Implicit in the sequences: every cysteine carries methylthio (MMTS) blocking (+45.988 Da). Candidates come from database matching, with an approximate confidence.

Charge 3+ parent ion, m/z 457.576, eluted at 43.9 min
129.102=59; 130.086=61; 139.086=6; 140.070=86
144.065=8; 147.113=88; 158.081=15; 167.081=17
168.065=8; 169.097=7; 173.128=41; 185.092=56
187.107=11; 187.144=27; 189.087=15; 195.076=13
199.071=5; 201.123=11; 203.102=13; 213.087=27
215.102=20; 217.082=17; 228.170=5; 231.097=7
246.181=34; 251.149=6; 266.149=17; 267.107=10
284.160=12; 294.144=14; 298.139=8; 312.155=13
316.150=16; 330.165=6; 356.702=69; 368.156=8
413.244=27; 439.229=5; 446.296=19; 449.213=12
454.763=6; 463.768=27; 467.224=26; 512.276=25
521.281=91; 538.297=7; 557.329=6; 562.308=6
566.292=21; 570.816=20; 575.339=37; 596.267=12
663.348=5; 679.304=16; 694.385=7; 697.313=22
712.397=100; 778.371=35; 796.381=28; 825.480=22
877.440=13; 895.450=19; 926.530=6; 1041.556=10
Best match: ETVDTIHETVVK (prob. 0.99)
Molecular formula: C59H99N15O22
Calculated monoisotopic mass: 1369.7089 Da
Bonds covered: 10 of 11
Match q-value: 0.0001
Measured neutral mass: 1369.706 Da
Residues whose order the peaks leave open: E1-T2
Annotated peaks: 712.397 -> y6, 521.281 -> y9^2, 147.113 -> y1, 356.702 -> y6^2, 130.086 -> y1-NH3, 129.102 -> y1-H2O, 173.128 -> y3^2, 575.339 -> y5, 778.371 -> b7-H2O, 246.181 -> y2, 796.381 -> b7, 213.087 -> b2-H2O, 413.244 -> y7^2, 463.768 -> y8^2, 467.224 -> int. DTIH, 512.276 -> y9-H2O^2, 825.480 -> y7, 215.102 -> int. VD, 570.816 -> y10^2, 446.296 -> y4, 217.082 -> int. DT, 316.150 -> int. TVD, 189.087 -> int. DT-CO, 312.155 -> b3-H2O, 203.102 -> a2, 187.107 -> int. VD-CO, 201.123 -> int. TV, 1041.556 -> y9, 267.107 -> int. HE, 298.139 -> int. TVD-H2O, 368.156 -> int. HET, 694.385 -> y6-H2O, 231.097 -> b2, 926.530 -> y8, 330.165 -> b3, 454.763 -> y8-H2O^2, 251.149 -> int. IH, 557.329 -> y5-H2O, 199.071 -> int. DT-H2O, 228.170 -> y2-H2O

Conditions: Derived from Marchantia polymorpha. The peptides result from digestion with trypsin. Run on Orbitrap Exploris 480, fragmented with HCD.